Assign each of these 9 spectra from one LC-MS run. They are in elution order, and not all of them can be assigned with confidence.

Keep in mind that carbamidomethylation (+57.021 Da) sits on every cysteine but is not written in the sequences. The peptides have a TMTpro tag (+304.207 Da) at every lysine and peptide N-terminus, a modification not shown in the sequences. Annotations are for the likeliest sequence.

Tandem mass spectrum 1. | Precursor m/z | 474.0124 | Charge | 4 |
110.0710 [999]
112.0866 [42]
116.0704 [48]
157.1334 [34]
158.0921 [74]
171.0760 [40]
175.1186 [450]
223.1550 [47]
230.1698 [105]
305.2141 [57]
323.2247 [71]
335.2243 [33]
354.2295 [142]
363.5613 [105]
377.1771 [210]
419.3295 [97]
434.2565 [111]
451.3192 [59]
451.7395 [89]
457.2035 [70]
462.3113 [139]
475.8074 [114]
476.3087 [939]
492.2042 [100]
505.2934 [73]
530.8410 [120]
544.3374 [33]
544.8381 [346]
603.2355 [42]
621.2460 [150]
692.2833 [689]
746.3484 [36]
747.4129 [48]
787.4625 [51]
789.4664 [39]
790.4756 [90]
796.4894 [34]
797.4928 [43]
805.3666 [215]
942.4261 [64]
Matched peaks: y1 (175.12), y3 (377.18), y4 (492.20), y5 (621.25), y6 (692.28), y7 (805.37), y8 (942.43), b3++ (476.31), b4++ (544.84), b4+++ (363.56), y1-NH3 (158.09), y5-H2O (603.24), imm(H) (110.07), imm(R-NH3) (112.09), cleaved tag (305.21)
Top hit: E[Methyl]AKHIAEDSDR
Probability correct: 0.70

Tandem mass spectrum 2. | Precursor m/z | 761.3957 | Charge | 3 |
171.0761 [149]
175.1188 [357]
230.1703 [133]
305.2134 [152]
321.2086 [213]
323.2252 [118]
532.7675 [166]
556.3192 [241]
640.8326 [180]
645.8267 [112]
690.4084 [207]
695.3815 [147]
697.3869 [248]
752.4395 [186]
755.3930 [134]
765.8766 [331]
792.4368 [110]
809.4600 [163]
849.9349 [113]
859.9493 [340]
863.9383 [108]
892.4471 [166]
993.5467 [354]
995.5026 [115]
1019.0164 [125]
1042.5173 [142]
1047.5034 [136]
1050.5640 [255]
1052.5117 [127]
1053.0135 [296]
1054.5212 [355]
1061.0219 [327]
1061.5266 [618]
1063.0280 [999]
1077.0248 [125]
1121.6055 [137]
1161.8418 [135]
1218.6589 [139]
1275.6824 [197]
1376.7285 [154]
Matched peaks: y1 (175.12), y6 (556.32), y8 (752.44), y9 (809.46), y11 (993.55), y12 (1050.56), y13 (1121.61), y14 (1218.66), y15 (1275.68), y16 (1376.73), y19++ (859.95), b8++ (532.77), b14++ (765.88), b16++ (863.94), b17++ (892.45), b20++ (1019.02), y9-NH3 (792.44), b8-NH3 (1047.50), p-H2O+++ (755.39), GP[Oxidation] internal (171.08), cleaved tag (305.21)
Top hit: SGDRGETGPAGP[Oxidation]AGPVGPVGAR
Probability correct: 0.75

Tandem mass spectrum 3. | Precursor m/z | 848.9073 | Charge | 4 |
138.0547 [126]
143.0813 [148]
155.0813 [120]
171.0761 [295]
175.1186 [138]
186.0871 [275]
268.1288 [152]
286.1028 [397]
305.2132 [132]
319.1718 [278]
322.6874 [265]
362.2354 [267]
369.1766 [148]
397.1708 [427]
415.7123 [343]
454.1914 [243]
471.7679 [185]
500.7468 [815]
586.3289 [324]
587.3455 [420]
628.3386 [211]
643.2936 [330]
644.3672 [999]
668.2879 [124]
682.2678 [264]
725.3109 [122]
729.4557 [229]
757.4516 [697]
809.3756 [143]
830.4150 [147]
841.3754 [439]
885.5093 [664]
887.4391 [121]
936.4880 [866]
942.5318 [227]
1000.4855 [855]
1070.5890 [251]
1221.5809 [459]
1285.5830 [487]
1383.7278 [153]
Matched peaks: y1 (175.12), y3 (319.17), y6 (586.33), y8 (830.42), y8++ (415.71), y9 (887.44), y10 (1000.49), y10++ (500.75), y13 (1285.58), y13++ (643.29), y17++ (841.38), b1 (362.24), b3 (587.35), b4 (644.37), b5 (757.45), b6 (885.51), b7 (942.53), b8 (1070.59), b12 (1383.73), y10-CH4SO (936.49), y13-CH4SO (1221.58), y17-CH4SO++ (809.38), a5 (729.46), GP[Oxidation]-CO internal (143.08), GP internal (155.08), GP[Oxidation] internal (171.08), QG internal (186.09), GPP[Oxidation] internal (268.13), P[Oxidation]GD internal (286.10), P[Oxidation]TGP internal (369.18), PP[Oxidation]GE internal (397.17), cleaved tag (305.21)
Top hit: GPQGLQGQQGGAGP[Oxidation]TGPP[Oxidation]GEP[Oxidation]GDP[Oxidation]GPM[Oxidation]GPIGSR
Probability correct: 0.40
Next best: GPQGLQGQQGGAGP[Oxidation]TGPP[Oxidation]GEP[Oxidation]GDP[Oxidation]GP[Oxidation]MGPIGSR, 0.15; GPQGLQGQQGGAGPTGP[Oxidation]P[Oxidation]GEP[Oxidation]GDP[Oxidation]GPM[Oxidation]GPIGSR, 0.05

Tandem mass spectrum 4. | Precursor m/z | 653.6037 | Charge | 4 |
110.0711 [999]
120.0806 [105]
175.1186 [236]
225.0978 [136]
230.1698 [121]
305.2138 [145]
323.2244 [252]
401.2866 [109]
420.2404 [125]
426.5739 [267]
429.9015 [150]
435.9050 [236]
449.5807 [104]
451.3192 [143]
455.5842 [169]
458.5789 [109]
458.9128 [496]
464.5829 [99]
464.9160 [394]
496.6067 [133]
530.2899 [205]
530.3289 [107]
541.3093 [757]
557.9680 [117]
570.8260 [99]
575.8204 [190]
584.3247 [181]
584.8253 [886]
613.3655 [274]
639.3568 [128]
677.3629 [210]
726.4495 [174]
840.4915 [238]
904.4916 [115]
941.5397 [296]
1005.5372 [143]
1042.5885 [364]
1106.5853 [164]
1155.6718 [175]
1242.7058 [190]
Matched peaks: y1 (175.12), y3 (401.29), y4 (530.33), y5 (677.36), y7 (904.49), y8 (1005.54), y9 (1106.59), b1 (420.24), b4++ (541.31), b5++ (584.83), b6+++ (435.91), b7+++ (464.92), y5-CH4SO (613.37), y6-CH4SO (726.45), y7-CH4SO (840.49), y8-CH4SO (941.54), y9-CH4SO (1042.59), y10-CH4SO (1155.67), y11-CH4SO (1242.71), b5-H2O++ (575.82), SH internal (225.10), imm(H) (110.07), cleaved tag (305.21)
Top hit: N[Deamidated]NKDSHSLTTNIM[Oxidation]EILR
Probability correct: 0.90
Next best: NN[Deamidated]KDSHSLTTNIM[Oxidation]EILR, 0.05
Theoretical neutral mass: 2610.3932 Da | Explained intensity: 70% | Source protein: Fibrinogen alpha chain (FGA, P02671)

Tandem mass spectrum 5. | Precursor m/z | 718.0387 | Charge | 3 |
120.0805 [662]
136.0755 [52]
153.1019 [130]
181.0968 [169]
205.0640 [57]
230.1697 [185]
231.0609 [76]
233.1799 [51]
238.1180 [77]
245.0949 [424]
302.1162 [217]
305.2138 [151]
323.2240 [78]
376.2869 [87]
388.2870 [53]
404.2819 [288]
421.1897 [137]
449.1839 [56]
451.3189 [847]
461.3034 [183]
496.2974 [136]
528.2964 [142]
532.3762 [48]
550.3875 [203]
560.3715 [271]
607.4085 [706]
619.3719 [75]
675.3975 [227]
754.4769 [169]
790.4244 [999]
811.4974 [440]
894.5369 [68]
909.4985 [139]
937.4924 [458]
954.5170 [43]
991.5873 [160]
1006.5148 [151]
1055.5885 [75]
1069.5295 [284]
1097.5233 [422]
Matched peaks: y1 (451.32), y2 (550.39), y3 (607.41), y4 (754.48), y5 (811.50), y7 (1055.59), y7++ (528.30), b1 (404.28), b2 (461.30), b3 (560.37), b4 (675.40), b5 (790.42), b6 (937.49), b7 (1097.52), y6-CH4SO (894.54), y7-CH4SO (991.59), y7-CH4SO++ (496.30), a1 (376.29), a3 (532.38), a6 (909.50), a7 (1069.53), M[Oxidation]G internal (205.06), N[Deamidated]D internal (231.06), PM[Oxidation] internal (245.09), PM[Oxidation]G internal (302.12), PM[Oxidation]GF internal (449.18), imm(F) (120.08), cleaved tag (305.21)
Top hit: VGVN[Deamidated]DFCPM[Oxidation]GFGVK
Probability correct: 0.70
Next best: VGVN[Deamidated]DFCP[Oxidation]MGFGVK, 0.25
Source protein: Biglycan (BGN, P21810)

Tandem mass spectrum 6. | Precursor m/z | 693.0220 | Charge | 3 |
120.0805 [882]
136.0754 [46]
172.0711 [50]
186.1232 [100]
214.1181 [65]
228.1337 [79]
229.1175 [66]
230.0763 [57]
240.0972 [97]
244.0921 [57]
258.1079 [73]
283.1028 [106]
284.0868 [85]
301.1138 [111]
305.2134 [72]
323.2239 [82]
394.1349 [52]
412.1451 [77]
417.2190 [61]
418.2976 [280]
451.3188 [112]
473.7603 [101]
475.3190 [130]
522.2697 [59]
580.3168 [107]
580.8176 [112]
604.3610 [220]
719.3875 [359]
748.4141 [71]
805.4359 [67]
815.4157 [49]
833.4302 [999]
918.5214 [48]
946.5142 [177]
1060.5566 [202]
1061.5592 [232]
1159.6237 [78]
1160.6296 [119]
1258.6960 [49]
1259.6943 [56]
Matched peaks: y1 (451.32), y3 (748.41), y5 (918.52), b6++ (522.27), imm(Y) (136.08), cleaved tag (305.21)
Top hit: HYTEHADGLCHK picked at isotope +1
Probability correct: 0.45

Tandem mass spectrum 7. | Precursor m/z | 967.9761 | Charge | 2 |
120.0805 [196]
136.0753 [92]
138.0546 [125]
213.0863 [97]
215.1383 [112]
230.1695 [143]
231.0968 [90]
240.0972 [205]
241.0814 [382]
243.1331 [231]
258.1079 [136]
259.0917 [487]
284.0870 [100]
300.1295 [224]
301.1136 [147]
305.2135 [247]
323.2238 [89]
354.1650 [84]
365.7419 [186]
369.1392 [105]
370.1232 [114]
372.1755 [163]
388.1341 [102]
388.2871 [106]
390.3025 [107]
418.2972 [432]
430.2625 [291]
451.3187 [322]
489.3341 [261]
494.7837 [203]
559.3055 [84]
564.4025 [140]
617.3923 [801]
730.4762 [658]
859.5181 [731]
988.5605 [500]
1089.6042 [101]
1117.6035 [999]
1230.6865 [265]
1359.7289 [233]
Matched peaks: b1 (418.30), b2 (489.33), b3 (617.39), b4 (730.48), b5 (859.52), b6 (988.56), b7 (1117.60), b8 (1230.69), b9 (1359.73), y3-H2O (300.13), y3-NH3 (301.11), a1 (390.30), a7 (1089.60), LE-CO internal (215.14), EE-CO internal (231.10), EQ-H2O internal (240.10), EE-H2O internal (241.08), LE internal (243.13), EQ internal (258.11), EE internal (259.09), LEE-H2O internal (354.17), EEE-H2O internal (370.12), LEE internal (372.18), EEE internal (388.13), cleaved tag (305.21)
Top hit: IAQLEEELEEEQGN
Probability correct: 0.99
Theoretical neutral mass: 1933.9441 Da | Explained intensity: 77%

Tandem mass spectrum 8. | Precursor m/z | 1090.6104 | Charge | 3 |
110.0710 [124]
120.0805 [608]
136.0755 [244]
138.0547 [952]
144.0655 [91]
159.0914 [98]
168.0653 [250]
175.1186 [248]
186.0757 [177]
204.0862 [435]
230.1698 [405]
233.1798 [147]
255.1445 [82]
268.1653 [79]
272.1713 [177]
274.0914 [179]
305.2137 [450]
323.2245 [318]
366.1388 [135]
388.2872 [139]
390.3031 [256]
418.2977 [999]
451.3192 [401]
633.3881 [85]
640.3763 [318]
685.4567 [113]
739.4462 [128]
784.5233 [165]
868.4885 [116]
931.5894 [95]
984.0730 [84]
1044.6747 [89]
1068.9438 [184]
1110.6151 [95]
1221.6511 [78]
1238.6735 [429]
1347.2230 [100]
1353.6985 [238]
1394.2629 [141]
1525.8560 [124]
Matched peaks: y1 (175.12), y2 (272.17), y6 (640.38), y7 (739.45), y8 (868.49), y10 (1110.62), y11 (1238.67), y12 (1353.70), b1 (418.30), b4 (685.46), b5 (784.52), b6 (931.59), b7 (1044.67), y2-NH3 (255.14), y11-NH3 (1221.65), a1 (390.30), p-CH4SO+++ (1068.94), PGL internal (268.17), imm(F) (120.08), imm(Y) (136.08), cleaved tag (305.21)
Top hit: LPGLVFLYM[Oxidation]EKN[Deamidated]QLEEVPSALPR picked at isotope +1
Probability correct: 0.90
Theoretical neutral mass: 3267.8074 Da | Explained intensity: 54% | Source protein: Prolargin (PRELP, P51888)

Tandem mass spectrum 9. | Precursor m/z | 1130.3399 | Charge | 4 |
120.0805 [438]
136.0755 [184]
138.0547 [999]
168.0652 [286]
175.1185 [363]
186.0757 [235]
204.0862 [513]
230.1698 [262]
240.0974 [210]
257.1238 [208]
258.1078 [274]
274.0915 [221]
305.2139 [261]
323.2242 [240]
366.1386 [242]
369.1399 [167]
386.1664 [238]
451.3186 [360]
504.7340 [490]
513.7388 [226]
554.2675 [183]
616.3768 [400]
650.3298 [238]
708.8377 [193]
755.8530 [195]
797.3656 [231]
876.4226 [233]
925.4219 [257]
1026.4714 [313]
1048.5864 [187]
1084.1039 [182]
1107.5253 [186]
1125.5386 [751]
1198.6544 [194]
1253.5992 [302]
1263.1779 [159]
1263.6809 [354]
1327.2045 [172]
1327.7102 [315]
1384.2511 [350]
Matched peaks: y1 (175.12), y5 (616.38), y15++ (1048.59), y16++ (1084.10), y18++ (1198.65), y19++ (1263.18), y20++ (1327.20), b3 (650.33), b4 (797.37), b5 (925.42), b6 (1026.47), b7 (1125.54), b8 (1253.60), b7-H2O (1107.53), QQE internal (386.17), imm(F) (120.08), cleaved tag (305.21), y19++ isotope (1263.68), y20++ isotope (1327.71)
Top hit: SEEM[Oxidation]QTVQQEQLLQETQALQQSFLSEKDSLLQR picked at isotope +1
Probability correct: 0.90
Theoretical neutral mass: 4516.3252 Da | Explained intensity: 47% | Source protein: Plectin (PLEC, Q15149)

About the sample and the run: Material from Homo sapiens was analysed. The protein sample was treated with trypsin for digestion. Data were collected with HCD fragmentation on Orbitrap Exploris 480.